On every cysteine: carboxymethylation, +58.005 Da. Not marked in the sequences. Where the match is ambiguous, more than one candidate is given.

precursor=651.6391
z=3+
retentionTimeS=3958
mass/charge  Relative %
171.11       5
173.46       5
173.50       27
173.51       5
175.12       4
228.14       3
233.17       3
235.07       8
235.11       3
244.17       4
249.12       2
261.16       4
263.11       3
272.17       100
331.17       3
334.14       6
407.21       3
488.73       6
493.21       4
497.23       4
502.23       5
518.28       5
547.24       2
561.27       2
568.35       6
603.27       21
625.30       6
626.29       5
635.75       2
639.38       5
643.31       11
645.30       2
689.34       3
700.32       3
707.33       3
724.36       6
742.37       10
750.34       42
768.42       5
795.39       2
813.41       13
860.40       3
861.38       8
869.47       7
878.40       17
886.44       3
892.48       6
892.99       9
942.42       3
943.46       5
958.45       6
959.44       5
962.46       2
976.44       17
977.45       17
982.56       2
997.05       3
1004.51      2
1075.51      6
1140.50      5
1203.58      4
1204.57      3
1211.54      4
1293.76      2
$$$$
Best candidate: IGADGTQVAM[Dioxidation]VQFTDDPR
Estimated probability: 0.90
Also possible: nothing close
Modified residues: dioxidation on M10; Formula: C81H129N23O31S; Calculated mass: 1951.8946 Da; Bond coverage: 11 of 17; Measured neutral mass: 1951.895 Da
Ion assignments: y1 175.12, y2 272.17, y4 502.23, y5 603.27, y6 750.34, y7 878.40, y8 977.45, y9 1140.50, y10 1211.54, b2 171.11, b7 643.31, b8 742.37, b9 813.41, b10 976.44, b11 1075.51, b12 1203.58, y7-18 860.40, y7-17 861.38, b6-18 497.23, b7-18 625.30, b8-18 724.36, b9-18 795.39, b10-18 958.45, int QV 228.14, int AM[Dioxidation] 235.07, int M[Dioxidation]V-28 235.11, int FT 249.12, int M[Dioxidation]V 263.11, int VAM[Dioxidation] 334.14

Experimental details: The sample material stems from Sus scrofa. Peptides were produced with trypsin as the protease. MS used: Orbitrap Fusion.